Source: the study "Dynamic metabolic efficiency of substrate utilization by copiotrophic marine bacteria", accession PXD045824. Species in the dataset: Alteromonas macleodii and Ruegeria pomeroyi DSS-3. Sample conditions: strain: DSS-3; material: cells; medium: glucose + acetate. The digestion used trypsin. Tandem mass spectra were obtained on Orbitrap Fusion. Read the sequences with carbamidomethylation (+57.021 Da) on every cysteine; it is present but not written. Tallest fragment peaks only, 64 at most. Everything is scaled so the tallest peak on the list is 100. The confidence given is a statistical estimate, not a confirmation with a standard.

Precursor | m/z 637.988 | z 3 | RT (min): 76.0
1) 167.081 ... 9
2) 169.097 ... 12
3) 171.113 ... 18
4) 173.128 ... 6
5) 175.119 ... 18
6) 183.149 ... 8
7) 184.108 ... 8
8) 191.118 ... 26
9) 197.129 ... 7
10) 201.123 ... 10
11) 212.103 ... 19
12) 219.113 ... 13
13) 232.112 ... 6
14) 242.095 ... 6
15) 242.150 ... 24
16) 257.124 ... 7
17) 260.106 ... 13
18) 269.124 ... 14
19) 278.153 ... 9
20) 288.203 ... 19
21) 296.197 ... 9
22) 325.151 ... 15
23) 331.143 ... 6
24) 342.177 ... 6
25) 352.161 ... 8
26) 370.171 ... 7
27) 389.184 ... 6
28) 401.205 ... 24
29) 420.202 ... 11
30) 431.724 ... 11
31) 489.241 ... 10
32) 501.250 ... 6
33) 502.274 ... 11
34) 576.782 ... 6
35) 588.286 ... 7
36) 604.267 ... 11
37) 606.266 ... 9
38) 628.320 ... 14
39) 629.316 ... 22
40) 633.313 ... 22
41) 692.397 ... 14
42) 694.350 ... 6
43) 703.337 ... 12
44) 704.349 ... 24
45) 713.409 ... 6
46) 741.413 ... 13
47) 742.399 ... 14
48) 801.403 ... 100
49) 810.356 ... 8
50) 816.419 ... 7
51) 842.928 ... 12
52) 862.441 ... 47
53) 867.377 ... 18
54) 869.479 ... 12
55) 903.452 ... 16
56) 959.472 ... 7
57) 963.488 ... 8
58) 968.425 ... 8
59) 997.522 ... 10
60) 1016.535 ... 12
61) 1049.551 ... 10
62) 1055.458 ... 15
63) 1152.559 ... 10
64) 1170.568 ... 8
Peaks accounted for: {"175.119": "y1", "502.274": "y4", "633.313": "y5", "704.349": "y6", "801.403": "y7", "401.205": "y7²⁺", "959.472": "y9", "1170.568": "y11", "171.113": "b2", "242.150": "b3", "501.250": "b5", "1152.559": "y11-H2O", "576.782": "y11-H2O²⁺", "257.124": "internal-QAG", "269.124": "internal-PNG", "331.143": "internal-AMQ", "370.171": "internal-PNGT"}
Match: VAAMQAGIPNGTPAMNVNR
Confidence: firm, 99%
Mods: none
Chemical formula: C79H134N26O25S2
Calculated mass: 1910.9455 Da
Intensity explained: 36%
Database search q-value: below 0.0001
Precursor neutral mass: 1910.942 Da
Residues whose order the peaks leave open: V1-A2, M4-Q5, A6-I8, P9-N10, G11-T12, N16-N18
Likely co-fragmented peptide: AFSTGGFADMNR [z=2] - b2 219.113, y3 420.202, y5 606.266, y7 810.356, y8 867.377, y9 968.425, y10 1055.458